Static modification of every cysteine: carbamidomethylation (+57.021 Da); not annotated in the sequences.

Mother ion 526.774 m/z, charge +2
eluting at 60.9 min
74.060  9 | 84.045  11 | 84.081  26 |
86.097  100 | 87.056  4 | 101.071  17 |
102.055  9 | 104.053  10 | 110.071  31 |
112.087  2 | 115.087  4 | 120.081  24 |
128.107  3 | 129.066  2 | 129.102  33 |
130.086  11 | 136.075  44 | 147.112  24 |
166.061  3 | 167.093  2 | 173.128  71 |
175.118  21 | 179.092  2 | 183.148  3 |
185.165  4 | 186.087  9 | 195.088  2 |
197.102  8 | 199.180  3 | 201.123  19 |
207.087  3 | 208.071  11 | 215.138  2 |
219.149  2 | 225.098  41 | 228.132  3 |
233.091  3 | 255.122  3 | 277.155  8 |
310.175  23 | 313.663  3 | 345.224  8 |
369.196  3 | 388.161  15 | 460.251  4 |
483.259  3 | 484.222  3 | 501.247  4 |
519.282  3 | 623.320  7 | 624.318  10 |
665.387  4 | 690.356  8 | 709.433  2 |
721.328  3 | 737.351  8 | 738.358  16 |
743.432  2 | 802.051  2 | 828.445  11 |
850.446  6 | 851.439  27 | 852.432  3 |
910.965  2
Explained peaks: 86.097 is immonium L/I; 136.075 is immonium Y; 225.098 is b2+; 129.102 is y1-H2O+; 110.071 is immonium H; 84.081 is immonium K-NH3; 147.112 is y1+; 310.175 is y2+; 388.161 is b3+; 130.086 is y1-NH3+; 828.445 is y6+; 84.045 is immonium E-H2O; 102.055 is immonium E; 277.155 is int(YL); 197.102 is a2+; 665.387 is y5+; 501.247 is b4+; 207.087 is b2-H2O+; 519.282 is int(YLLE); 483.259 is y7++
Top candidate: SHYLLEYK
ID confidence: 99%
PTMs: none
Elemental formula: C50H73N11O14
Explained intensity: 54%
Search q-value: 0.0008
Protein: SH3 domain-binding protein 4 (Sh3bp4, Q921I6)
Position in protein: 670-677
Taxon: Mus musculus
Residues whose order the peaks leave open: L5-E6

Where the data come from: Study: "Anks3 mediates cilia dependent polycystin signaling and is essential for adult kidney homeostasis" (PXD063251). The material is from Mus musculus. Experimental condition: strain: Pkd1 flox/flox; Pax8rtTA; TetOCre; material: primary kidney cell culture; extract: anti-Anks3 immunoprecipitate, 75 kDa gel band. The digesting enzyme was trypsin. The spectra were recorded on Q Exactive Plus.